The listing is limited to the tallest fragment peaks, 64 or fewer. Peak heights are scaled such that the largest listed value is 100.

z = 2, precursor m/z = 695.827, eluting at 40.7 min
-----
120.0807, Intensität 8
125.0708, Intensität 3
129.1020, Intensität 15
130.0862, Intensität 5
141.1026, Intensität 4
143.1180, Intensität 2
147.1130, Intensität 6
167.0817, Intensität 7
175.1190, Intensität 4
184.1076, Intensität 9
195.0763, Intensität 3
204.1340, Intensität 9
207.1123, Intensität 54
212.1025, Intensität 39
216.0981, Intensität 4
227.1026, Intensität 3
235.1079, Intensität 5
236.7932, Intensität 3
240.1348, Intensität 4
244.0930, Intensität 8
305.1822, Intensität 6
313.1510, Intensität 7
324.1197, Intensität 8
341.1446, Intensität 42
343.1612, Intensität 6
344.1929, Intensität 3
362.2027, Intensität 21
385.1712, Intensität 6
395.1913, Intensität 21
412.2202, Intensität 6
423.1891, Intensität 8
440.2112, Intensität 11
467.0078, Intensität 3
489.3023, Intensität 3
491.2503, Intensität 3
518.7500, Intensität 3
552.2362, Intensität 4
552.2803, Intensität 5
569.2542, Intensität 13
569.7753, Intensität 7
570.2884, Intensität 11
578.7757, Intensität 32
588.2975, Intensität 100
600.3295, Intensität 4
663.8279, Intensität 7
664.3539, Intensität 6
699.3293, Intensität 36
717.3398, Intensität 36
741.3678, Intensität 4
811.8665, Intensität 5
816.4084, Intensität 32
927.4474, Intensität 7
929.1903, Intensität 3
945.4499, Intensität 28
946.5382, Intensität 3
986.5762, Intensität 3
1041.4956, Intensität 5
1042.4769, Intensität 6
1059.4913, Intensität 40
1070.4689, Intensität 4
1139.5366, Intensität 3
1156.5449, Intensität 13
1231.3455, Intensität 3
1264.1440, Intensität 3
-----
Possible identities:
1. SFPNEVEPEGTGK 99%
Modifications: none; Elemental formula: C60H91N15O23; Precursor neutral mass: 1389.639 Da
Identified fragments:
-----
120.0807, Intensität 8 imm F
125.0708, Intensität 3 ?
129.1020, Intensität 15 y1-H2O
130.0862, Intensität 5 y1-NH3
141.1026, Intensität 4 ?
143.1180, Intensität 2 ?
147.1130, Intensität 6 y1
167.0817, Intensität 7 ?
175.1190, Intensität 4 ?
184.1076, Intensität 9 internal PN-CO
195.0763, Intensität 3 ?
204.1340, Intensität 9 y2
207.1123, Intensität 54 a2
212.1025, Intensität 39 internal PN
216.0981, Intensität 4 internal GTG
227.1026, Intensität 3 internal EP
235.1079, Intensität 5 b2
236.7932, Intensität 3 ?
240.1348, Intensität 4 ?
244.0930, Intensität 8 internal NE
305.1822, Intensität 6 y3
313.1510, Intensität 7 ?
324.1197, Intensität 8 ?
341.1446, Intensität 42 internal PNE
343.1612, Intensität 6 internal NEV
344.1929, Intensität 3 y4-H2O
362.2027, Intensität 21 y4
385.1712, Intensität 6 internal PEGT
395.1913, Intensität 21 ?
412.2202, Intensität 6 ?
423.1891, Intensität 8 ?
440.2112, Intensität 11 internal PNEV
467.0078, Intensität 3 ?
489.3023, Intensität 3 ?
491.2503, Intensität 3 y5
518.7500, Intensität 3 ?
552.2362, Intensität 4 ?
552.2803, Intensität 5 ?
569.2542, Intensität 13 internal PNEVE
569.7753, Intensität 7 y11-H2O++
570.2884, Intensität 11 y6-H2O
578.7757, Intensität 32 y11++
588.2975, Intensität 100 y6
600.3295, Intensität 4 ?
663.8279, Intensität 7 ?
664.3539, Intensität 6 ?
699.3293, Intensität 36 y7-H2O
717.3398, Intensität 36 y7
741.3678, Intensität 4 ?
811.8665, Intensität 5 ?
816.4084, Intensität 32 y8
927.4474, Intensität 7 y9-H2O
929.1903, Intensität 3 ?
945.4499, Intensität 28 y9
946.5382, Intensität 3 ?
986.5762, Intensität 3 ?
1041.4956, Intensität 5 ?
1042.4769, Intensität 6 ?
1059.4913, Intensität 40 y10
1070.4689, Intensität 4 ?
1139.5366, Intensität 3 ?
1156.5449, Intensität 13 y11
1231.3455, Intensität 3 ?
1264.1440, Intensität 3 ?
-----

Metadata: The sample was sourced from Homo sapiens. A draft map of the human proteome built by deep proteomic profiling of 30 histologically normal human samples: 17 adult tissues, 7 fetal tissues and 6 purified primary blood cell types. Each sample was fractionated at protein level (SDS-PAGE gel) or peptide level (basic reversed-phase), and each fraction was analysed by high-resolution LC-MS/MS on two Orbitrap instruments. The sample: clinical group: histologically normal; time: adult; material: CD8+ T cells; extract: SDS-PAGE gel protein fractionation; method: gel fractionation, LTQ Orbitrap Elite; fraction: 18. Digestion was done with trypsin. Ion dissociation was performed by HCD.